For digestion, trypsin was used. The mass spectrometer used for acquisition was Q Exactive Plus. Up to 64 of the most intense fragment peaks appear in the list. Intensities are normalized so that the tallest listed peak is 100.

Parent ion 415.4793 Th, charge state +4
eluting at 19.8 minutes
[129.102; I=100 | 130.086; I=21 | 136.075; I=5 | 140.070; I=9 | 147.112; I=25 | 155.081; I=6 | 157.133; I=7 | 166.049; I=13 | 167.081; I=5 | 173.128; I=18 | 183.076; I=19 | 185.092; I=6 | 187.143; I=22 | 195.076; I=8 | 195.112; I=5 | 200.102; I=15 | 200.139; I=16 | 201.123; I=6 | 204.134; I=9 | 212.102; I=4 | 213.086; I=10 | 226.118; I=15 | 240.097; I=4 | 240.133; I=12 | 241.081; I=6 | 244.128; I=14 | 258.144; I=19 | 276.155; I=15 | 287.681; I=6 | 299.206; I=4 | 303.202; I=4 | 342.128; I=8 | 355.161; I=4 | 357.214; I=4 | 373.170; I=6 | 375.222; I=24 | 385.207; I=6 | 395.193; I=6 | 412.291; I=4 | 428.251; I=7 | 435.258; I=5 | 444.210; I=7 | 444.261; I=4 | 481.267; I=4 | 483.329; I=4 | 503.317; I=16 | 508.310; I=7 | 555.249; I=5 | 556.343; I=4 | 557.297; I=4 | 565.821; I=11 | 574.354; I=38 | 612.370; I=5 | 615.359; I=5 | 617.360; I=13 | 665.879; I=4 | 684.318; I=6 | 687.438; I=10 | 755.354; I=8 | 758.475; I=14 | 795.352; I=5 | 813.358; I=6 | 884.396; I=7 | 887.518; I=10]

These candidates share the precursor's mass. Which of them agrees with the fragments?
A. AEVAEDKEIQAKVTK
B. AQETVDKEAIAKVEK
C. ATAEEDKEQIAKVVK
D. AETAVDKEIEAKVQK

The peptide is AQETVDKEAIAKVEK (B).

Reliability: almost certain, 99%
Explained peaks: 147.11 [y1+]; 276.16 [y2+]; 375.22 [y3+]; 503.32 [y4+]; 574.35 [y5+]; 287.68 [y5++]; 687.44 [y6+]; 758.48 [y7+]; 887.52 [y8+]; 444.26 [y8++]; 508.31 [y9++]; 565.82 [y10++]; 615.36 [y11++]; 665.88 [y12++]; 200.10 [b2+]; 129.10 [y1-H2O+]; 130.09 [y1-NH3+]; 258.14 [y2-H2O+]; 357.21 [y3-H2O+]; 556.34 [y5-H2O+]; 435.26 [y8-H2O++]; 183.08 [b2-NH3+]; 755.35 [b7-NH3+]; 884.40 [b8-NH3+]; 173.13 [internal TV-CO]; 200.14 [internal AK]; 201.12 [internal TV]; 244.13 [internal DK]; 299.21 [internal AKV]; 355.16 [internal DKE-H2O]; 373.17 [internal DKE]; 385.21 [internal EAIA]; 412.29 [internal IAKV]; 428.25 [internal AKVE]; 444.21 [internal DKEA]